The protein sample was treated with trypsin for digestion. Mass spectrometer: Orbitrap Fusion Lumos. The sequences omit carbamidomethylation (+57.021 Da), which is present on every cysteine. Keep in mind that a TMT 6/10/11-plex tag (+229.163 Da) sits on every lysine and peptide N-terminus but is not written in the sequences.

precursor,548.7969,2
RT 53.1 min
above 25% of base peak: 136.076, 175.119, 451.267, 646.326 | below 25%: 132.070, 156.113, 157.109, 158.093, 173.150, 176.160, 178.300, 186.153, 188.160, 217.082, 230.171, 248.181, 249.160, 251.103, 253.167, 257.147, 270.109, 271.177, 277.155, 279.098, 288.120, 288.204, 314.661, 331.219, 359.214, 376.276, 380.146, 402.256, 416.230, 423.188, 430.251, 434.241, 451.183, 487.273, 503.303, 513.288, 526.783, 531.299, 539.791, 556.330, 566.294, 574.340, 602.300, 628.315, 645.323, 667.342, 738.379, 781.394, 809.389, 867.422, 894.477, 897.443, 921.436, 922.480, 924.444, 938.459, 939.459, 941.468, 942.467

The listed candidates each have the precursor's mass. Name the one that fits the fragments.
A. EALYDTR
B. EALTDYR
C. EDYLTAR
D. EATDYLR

The answer is D.

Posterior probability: 99%
Peak identities:
ion	m/z
imm(Y)	136.076
y1-H2O	157.109
y1-NH3	158.093
y1	175.119
int(TD)	217.082
tag ion	230.171
int(YL-CO)	249.160
int(DY-CO)	251.103
int(ATD-H2O)	270.109
y2-NH3	271.177
int(YL)	277.155
int(DY)	279.098
int(ATD)	288.120
y2	288.204
a1	331.219
b1	359.214
int(TDY)	380.146
a2	402.256
b2	430.251
y3-NH3	434.241
int(ATDY)	451.183
y3	451.267
a3	503.303
b3-H2O	513.288
b3	531.299
precursor-H2O++	539.791
y4	566.294
b4-H2O	628.315
b4	646.326
y5	667.342
y6	738.379
a5	781.394
b5	809.389
a6	894.477
b6	922.480